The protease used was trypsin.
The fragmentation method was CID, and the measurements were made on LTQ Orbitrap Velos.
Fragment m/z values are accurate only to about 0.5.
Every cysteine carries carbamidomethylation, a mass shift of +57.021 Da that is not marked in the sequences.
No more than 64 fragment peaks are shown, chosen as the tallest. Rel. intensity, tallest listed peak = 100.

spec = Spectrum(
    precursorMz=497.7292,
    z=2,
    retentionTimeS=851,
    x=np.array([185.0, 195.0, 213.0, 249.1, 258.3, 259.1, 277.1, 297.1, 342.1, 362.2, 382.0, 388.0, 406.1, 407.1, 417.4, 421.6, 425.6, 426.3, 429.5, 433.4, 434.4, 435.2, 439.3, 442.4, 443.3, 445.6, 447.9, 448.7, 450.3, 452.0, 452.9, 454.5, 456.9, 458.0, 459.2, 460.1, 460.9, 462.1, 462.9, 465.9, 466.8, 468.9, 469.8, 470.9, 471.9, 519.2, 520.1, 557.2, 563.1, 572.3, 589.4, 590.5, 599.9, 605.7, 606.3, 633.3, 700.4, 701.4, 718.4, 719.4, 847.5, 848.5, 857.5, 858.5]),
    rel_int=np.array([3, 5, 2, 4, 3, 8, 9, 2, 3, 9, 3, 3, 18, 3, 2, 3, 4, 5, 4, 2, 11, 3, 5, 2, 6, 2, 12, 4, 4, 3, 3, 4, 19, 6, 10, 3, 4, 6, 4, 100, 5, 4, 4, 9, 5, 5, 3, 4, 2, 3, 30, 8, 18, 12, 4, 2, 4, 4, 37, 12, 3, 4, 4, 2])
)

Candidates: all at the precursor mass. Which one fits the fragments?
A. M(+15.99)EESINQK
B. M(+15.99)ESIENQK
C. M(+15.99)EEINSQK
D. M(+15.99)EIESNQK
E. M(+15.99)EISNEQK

Choice C, M(+15.99)EEINSQK. b and y ions matched in the spectrum: 7 for A, 5 for B, 9 for C, 7 for D and 5 for E.

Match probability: 0.99
Annotation:
  362.2 y3
  589.4 y5
  718.4 y6
  847.5 y7
  277.1 b2
  406.1 b3
  519.2 b4
  633.3 b5
  848.5 b7
  459.2 y4-NH3
  572.3 y5-NH3
  700.4 y6-H2O
  701.4 y6-NH3
  259.1 b2-H2O
  249.1 a2
  407.1 b3 M+1
  460.1 y4-NH3 M+1
  590.5 y5 M+1
  719.4 y6 M+1